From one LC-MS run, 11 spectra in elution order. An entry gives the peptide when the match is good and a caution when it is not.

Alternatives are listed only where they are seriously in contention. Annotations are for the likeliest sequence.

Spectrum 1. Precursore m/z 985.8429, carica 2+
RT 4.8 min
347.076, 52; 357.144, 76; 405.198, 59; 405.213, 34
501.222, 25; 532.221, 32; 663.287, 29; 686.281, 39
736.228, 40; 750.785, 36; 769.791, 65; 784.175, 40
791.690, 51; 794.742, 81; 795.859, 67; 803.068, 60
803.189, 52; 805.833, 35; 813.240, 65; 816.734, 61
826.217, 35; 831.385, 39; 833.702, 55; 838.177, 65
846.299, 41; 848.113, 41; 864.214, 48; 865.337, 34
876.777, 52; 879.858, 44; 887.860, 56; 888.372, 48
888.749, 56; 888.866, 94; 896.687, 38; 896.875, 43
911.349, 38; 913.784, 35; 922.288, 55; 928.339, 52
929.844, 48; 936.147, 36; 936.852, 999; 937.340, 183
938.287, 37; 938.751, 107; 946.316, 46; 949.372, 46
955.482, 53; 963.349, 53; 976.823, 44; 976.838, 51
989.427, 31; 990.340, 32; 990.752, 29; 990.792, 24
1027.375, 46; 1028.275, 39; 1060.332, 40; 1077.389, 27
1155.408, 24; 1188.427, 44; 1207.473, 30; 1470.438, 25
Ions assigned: 405.198 -> y3; 663.287 -> y5; 911.349 -> b7; 936.852 -> precursor-H3PO4²⁺; 976.838 -> precursor-H2O²⁺; 1060.332 -> y8; 1188.427 -> y9
Ranking:
1) KQEDS(ph)DKDS(ph)DEEEEK - strong
Precursor mass error: -0.1 ppm
Matched intensity: 31%
Stretches of unproven order: K1-D6, D8-D10, E13-K15

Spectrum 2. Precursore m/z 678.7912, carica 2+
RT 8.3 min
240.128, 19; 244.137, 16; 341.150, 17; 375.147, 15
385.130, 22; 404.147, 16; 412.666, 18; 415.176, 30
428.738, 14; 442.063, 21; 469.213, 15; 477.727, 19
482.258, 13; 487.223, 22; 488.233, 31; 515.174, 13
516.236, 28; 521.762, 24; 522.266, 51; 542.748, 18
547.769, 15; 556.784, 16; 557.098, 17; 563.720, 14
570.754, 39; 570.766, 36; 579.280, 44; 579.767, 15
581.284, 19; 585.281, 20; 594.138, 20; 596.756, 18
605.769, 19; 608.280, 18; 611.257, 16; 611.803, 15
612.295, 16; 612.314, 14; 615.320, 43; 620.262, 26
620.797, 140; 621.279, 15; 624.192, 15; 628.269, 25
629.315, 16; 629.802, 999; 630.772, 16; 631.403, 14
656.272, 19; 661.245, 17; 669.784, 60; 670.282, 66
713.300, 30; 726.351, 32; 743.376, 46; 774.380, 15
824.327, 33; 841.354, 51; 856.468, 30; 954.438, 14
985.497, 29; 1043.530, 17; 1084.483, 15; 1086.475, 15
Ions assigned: 412.666 -> y6-NH3²⁺; 428.738 -> y7-H3PO4²⁺; 469.213 -> y7-NH3²⁺; 477.727 -> y7²⁺; 516.236 -> b4; 615.320 -> y5-H3PO4; 629.802 -> precursor-H3PO4²⁺; 669.784 -> precursor-H2O²⁺; 670.282 -> precursor-NH3²⁺; 713.300 -> y5; 743.376 -> y6-H3PO4; 824.327 -> y6-NH3; 841.354 -> y6; 856.468 -> y7-H3PO4; 954.438 -> y7; 1084.483 -> b9-H3PO4
Ranking:
1) (pyro)-QQYLQS(ph)IEER - strong
Precursor mass error: -5.9 ppm
Matched intensity: 57%
Stretches of unproven order: Q1-Y3, S6-R10

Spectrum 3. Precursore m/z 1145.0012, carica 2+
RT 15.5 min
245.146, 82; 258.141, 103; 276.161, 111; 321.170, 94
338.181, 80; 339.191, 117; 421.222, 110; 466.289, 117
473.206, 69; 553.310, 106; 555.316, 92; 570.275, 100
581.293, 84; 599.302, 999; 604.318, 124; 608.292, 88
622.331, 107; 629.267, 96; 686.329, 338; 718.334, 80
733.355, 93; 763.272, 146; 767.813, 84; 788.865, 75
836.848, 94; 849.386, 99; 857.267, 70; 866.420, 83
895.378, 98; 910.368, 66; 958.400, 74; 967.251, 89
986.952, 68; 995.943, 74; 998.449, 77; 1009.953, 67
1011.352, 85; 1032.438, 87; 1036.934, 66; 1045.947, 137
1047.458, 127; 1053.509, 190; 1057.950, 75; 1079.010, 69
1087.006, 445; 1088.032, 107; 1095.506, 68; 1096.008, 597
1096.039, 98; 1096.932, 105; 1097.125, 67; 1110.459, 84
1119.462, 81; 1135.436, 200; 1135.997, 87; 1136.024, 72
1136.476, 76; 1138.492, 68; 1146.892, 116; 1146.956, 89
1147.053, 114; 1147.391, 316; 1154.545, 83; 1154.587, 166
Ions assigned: 258.141 -> y2-H2O; 276.161 -> y2; 338.181 -> b3; 553.310 -> b5; 581.293 -> y5-H2O; 599.302 -> y5; 622.331 -> b6-H3PO4; 686.329 -> y6; 836.848 -> b16-H2O²⁺; 995.943 -> y19-H3PO4²⁺; 1053.509 -> y10; 1096.008 -> precursor-H3PO4²⁺; 1135.436 -> b10; 1135.997 -> precursor-H2O²⁺; 1136.476 -> precursor-NH3²⁺; 1138.492 -> b11-H3PO4; 1154.587 -> y11
Ranking:
1) SIHKSS(ph)QDGDTPAQASPPEEK - moderate
2) SIHKS(ph)SQDGDTPAQASPPEEK - very weak

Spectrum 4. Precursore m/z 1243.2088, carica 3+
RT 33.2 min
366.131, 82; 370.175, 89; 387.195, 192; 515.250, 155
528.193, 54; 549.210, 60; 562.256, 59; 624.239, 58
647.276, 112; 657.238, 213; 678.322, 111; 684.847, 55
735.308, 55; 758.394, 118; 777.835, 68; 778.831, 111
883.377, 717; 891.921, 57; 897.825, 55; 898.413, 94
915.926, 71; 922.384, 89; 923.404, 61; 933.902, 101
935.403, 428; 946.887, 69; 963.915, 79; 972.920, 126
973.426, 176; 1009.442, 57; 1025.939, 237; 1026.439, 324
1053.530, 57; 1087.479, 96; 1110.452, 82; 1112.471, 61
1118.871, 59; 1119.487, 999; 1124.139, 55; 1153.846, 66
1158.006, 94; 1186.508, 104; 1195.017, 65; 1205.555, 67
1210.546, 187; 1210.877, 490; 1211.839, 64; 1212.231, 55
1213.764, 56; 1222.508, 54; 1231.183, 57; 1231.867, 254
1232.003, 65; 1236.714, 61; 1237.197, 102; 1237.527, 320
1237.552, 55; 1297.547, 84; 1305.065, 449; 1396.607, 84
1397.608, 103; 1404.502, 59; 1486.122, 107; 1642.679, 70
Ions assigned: 370.175 -> y3-NH3; 387.195 -> y3; 515.250 -> y4; 549.210 -> internal PC(cam)YQ; 678.322 -> y5; 758.394 -> b8; 777.835 -> y14²⁺; 883.377 -> y16²⁺; 922.384 -> b19-H2O²⁺; 933.902 -> y17²⁺; 935.403 -> y7; 972.920 -> b20-H2O²⁺; 973.426 -> b20-NH3²⁺; 1025.939 -> y19²⁺; 1026.439 -> y19²⁺ 13C; 1053.530 -> b11; 1087.479 -> b22²⁺; 1119.487 -> y9; 1158.006 -> b24-NH3²⁺; 1186.508 -> b25-NH3²⁺; 1195.017 -> b25²⁺; 1210.546 -> precursor-H3PO4³⁺; 1210.877 -> precursor-H3PO4³⁺ 13C; 1237.197 -> precursor-H2O³⁺; 1237.527 -> precursor-NH3³⁺; 1305.065 -> b27²⁺; 1396.607 -> y12; 1397.608 -> y12 13C; 1642.679 -> y31²⁺
Ranking:
1) TAVTATNVSAHGSQANS(ph)PSTPNSAGGYPSPC(cam)YQPDR - moderate
2) TAVTATNVSAHGS(ph)QANSPSTPNSAGGYPSPC(cam)YQPDR - very weak

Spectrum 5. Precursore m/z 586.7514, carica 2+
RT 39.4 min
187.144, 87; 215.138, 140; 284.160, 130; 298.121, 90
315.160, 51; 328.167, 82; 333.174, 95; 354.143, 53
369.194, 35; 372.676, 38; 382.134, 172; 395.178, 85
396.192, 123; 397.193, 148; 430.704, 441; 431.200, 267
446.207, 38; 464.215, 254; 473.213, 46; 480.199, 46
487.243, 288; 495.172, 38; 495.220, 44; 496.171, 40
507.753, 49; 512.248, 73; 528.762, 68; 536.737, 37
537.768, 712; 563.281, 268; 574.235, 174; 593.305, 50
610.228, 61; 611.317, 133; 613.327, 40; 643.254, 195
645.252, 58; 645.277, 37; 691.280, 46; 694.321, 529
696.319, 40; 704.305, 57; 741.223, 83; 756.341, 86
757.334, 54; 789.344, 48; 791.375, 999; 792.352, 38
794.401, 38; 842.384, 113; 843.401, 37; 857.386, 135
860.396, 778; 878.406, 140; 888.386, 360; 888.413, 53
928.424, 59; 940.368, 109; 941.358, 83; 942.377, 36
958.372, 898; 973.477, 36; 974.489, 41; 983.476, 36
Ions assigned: 187.144 -> a2; 215.138 -> b2; 284.160 -> b3-H3PO4; 315.160 -> y3-H2O; 328.167 -> internal PMV; 333.174 -> y3; 354.143 -> a3; 382.134 -> b3; 396.192 -> y7²⁺; 430.704 -> y8-H3PO4²⁺; 446.207 -> y4-H2O; 464.215 -> y4; 487.243 -> y9-H3PO4²⁺; 512.248 -> b5-H3PO4; 537.768 -> precursor-H3PO4²⁺; 563.281 -> y5; 574.235 -> internal PMVMD; 610.228 -> b5; 611.317 -> b6-H3PO4; 691.280 -> b6-H2O; 694.321 -> y6; 791.375 -> y7; 857.386 -> b8-H3PO4; 860.396 -> y8-H3PO4; 928.424 -> b9-H3PO4; 940.368 -> y8-H2O; 958.372 -> y8; 973.477 -> y9-H3PO4; 974.489 -> y9-H3PO4 13C
Ranking:
1) TIS(ph)PMVMDAK - very strong
Precursor mass error: -11.6 ppm
Matched intensity: 72%
Stretches of unproven order: T1-I2, D8-K10

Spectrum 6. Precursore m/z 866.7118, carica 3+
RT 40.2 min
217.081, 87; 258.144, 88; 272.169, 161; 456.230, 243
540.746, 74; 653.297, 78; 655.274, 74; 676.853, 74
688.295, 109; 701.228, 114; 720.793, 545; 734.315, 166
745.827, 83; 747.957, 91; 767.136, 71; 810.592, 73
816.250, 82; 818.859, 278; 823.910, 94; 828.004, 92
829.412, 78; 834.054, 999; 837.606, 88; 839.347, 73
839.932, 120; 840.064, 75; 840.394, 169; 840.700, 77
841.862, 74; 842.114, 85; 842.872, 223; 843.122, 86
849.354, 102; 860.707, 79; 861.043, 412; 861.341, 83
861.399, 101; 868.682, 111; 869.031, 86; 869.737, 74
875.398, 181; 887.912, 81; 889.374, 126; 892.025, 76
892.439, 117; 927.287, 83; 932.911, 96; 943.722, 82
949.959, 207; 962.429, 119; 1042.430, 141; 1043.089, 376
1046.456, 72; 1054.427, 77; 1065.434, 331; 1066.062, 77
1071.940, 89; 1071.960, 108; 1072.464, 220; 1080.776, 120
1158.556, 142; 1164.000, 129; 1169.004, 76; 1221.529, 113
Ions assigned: 456.230 -> y4; 655.274 -> b11-NH3²⁺; 701.228 -> b5; 720.793 -> b12²⁺; 734.315 -> y6; 816.250 -> b6; 818.859 -> b14²⁺; 834.054 -> precursor-H3PO4³⁺; 849.354 -> y7; 860.707 -> precursor-H2O³⁺; 861.043 -> precursor-NH3³⁺; 875.398 -> b15²⁺; 932.911 -> b16²⁺; 962.429 -> y8; 1071.960 -> b18²⁺; 1072.464 -> b18²⁺ 13C; 1158.556 -> y10; 1164.000 -> y20²⁺; 1169.004 -> b20²⁺; 1221.529 -> y21²⁺
Ranking:
1) RDS(ph)FDDRGPSLNPVLDYDHGSR - strong
Precursor mass error: -6.2 ppm
Matched intensity: 47%
Stretches of unproven order: S3-D5, R7-N12, P13-V14, Y17-D18, H19-G20, S21-R22

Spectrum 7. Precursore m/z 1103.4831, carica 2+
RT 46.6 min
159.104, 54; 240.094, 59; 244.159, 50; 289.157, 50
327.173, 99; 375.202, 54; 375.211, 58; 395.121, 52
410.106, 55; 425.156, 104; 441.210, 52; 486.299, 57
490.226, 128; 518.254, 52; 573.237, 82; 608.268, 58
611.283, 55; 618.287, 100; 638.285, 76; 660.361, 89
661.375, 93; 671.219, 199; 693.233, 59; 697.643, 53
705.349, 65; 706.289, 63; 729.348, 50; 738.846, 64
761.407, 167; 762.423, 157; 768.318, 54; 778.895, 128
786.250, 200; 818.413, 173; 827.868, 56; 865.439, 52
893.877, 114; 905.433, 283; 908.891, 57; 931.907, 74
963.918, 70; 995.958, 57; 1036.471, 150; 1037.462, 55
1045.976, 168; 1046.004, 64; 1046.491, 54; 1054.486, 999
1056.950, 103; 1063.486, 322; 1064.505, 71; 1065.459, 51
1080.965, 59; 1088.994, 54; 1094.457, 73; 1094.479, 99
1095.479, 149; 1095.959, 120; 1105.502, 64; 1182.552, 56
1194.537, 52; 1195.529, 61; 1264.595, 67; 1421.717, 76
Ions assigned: 327.173 -> b3-H3PO4; 425.156 -> b3; 486.299 -> y4; 573.237 -> b5-H3PO4; 660.361 -> y6; 671.219 -> b5; 761.407 -> y7; 768.318 -> b14-H3PO4²⁺; 786.250 -> b6; 1036.471 -> y9; 1054.486 -> precursor-H3PO4²⁺; 1094.479 -> precursor-H2O²⁺; 1194.537 -> y11
Ranking:
1) TRS(ph)MDDLLSAC(cam)DTSSPLTR - moderate
2) T(ph)RSMDDLLSAC(cam)DTSSPLTR - very weak

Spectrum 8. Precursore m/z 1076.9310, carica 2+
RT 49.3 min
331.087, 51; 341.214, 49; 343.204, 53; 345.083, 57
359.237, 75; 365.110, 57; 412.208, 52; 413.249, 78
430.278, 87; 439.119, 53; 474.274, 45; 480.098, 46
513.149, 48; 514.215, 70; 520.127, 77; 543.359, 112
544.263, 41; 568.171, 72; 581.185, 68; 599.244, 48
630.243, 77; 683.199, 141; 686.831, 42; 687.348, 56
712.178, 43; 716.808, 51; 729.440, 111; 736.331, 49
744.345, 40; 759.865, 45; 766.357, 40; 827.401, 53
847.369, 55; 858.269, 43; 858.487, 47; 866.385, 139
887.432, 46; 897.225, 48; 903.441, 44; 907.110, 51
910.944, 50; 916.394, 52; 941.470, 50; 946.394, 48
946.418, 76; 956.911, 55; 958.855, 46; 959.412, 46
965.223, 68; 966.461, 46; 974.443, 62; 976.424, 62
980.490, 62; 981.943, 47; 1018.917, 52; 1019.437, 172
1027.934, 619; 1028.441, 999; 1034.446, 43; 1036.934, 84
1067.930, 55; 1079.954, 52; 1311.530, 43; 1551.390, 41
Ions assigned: 359.237 -> y3; 413.249 -> y4-NH3; 430.278 -> y4; 543.359 -> y5; 568.171 -> b4; 683.199 -> b5; 729.440 -> y6; 858.487 -> y7; 866.385 -> y15-H3PO4²⁺; 946.418 -> y16-H3PO4²⁺; 965.223 -> b7; 1027.934 -> precursor-H3PO4²⁺; 1028.441 -> precursor-H3PO4²⁺ 13C; 1067.930 -> precursor-H2O²⁺
Ranking:
1) YC(cam)DEDS(ph)DSDKEWIAALR - weak
2) YC(cam)DEDSDS(ph)DKEWIAALR - weak

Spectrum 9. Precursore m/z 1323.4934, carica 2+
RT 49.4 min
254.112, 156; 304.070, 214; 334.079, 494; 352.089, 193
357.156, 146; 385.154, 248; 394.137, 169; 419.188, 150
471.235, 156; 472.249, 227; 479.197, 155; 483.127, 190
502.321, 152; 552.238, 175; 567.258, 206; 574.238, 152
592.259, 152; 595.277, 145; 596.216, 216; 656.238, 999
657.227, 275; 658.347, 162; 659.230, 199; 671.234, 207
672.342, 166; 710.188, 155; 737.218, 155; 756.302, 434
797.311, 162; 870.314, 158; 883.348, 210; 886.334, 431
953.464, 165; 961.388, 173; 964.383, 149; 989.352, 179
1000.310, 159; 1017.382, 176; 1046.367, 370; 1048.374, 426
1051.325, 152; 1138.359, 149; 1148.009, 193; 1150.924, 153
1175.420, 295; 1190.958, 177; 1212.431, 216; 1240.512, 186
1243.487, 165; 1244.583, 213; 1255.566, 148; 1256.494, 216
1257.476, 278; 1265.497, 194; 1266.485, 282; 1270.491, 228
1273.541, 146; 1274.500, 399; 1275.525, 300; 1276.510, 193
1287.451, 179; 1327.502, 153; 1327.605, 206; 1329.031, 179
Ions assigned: 254.112 -> b3-H3PO4; 334.079 -> b3-H2O; 352.089 -> b3; 385.154 -> b4-H3PO4; 483.127 -> b4; 596.216 -> b5; 656.238 -> y5; 886.334 -> y7; 1017.382 -> y17-NH3²⁺; 1046.367 -> y8; 1175.420 -> y9; 1212.431 -> b11-NH3; 1274.500 -> precursor-H3PO4²⁺; 1287.451 -> y10-NH3
Ranking:
1) S(ph)PSMISNDSETLEEC(cam)MVC(cam)SDM(ox)K - strong
Precursor mass error: +0.4 ppm
Matched intensity: 32%
Stretches of unproven order: S1-S3, S6-E13, M16-V17, C18-K22

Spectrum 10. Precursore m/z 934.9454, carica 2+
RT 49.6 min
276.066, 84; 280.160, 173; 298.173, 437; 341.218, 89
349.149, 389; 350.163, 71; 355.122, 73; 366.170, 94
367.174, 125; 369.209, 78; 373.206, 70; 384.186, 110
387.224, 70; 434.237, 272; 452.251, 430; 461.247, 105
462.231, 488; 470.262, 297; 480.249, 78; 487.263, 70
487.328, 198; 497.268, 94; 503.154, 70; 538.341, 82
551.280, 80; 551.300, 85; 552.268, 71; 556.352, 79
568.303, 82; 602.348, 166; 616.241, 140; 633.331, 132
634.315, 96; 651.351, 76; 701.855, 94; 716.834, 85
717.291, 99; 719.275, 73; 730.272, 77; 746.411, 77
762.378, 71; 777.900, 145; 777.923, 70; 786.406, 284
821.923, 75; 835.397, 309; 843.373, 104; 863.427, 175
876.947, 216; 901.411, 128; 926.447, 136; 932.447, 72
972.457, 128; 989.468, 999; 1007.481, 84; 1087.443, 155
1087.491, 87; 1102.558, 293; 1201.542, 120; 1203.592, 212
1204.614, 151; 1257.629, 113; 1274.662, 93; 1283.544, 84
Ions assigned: 298.173 -> internal PSI; 341.218 -> internal LNL; 366.170 -> b4-H2O; 369.209 -> internal APSI; 373.206 -> internal SIAT; 384.186 -> b4; 470.262 -> internal PSIAT; 480.249 -> b5-NH3; 487.328 -> y4; 497.268 -> b5; 551.280 -> b6-NH3; 568.303 -> b6; 602.348 -> y5; 651.351 -> b7-H2O; 762.378 -> y6; 786.406 -> y15-H3PO4²⁺; 821.923 -> y16-H3PO4²⁺; 835.397 -> y15²⁺; 863.427 -> y7; 932.447 -> y8-H3PO4; 989.468 -> y9-H3PO4; 1087.443 -> y9; 1102.558 -> y10-H3PO4; 1203.592 -> y11-H3PO4; 1283.544 -> y11-H2O
Ranking:
1) QAPSIATIGS(ph)TC(cam)DLNLK - very strong
Precursor mass error: +0.6 ppm
Matched intensity: 47%
Stretches of unproven order: Q1-A2, P3-S4, T7-I8, G9-S10, L14-K17

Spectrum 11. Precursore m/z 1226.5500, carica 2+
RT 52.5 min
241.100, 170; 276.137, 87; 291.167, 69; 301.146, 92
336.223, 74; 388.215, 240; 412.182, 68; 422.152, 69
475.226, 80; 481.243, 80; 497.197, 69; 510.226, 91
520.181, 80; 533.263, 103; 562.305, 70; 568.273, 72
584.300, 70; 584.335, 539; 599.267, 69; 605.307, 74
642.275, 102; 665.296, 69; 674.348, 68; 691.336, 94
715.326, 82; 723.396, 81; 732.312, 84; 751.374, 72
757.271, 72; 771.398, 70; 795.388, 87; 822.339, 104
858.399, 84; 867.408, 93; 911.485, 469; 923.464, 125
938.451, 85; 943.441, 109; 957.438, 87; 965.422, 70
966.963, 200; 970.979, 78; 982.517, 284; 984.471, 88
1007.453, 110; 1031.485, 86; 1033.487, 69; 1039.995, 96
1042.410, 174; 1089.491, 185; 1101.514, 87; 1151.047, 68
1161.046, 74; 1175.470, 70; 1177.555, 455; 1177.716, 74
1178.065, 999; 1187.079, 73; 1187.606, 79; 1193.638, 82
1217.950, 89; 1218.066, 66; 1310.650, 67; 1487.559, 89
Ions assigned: 276.137 -> b2; 388.215 -> y4; 510.226 -> b4; 584.335 -> y6; 605.307 -> b5-H2O; 674.348 -> y13²⁺; 911.485 -> y9; 982.517 -> y10; 1007.453 -> b9-H3PO4; 1039.995 -> y20-H3PO4²⁺; 1177.555 -> precursor-H3PO4²⁺; 1178.065 -> precursor-H3PO4²⁺ 13C; 1218.066 -> precursor-NH3²⁺
Ranking:
1) FQFSLGS(ph)EEHLDAPTEPVSGPK - weak
2) FQFS(ph)LGSEEHLDAPTEPVSGPK - very weak

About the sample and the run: Source species: Homo sapiens. Enzyme used for proteolysis: trypsin. The instrument in this experiment was autoflex.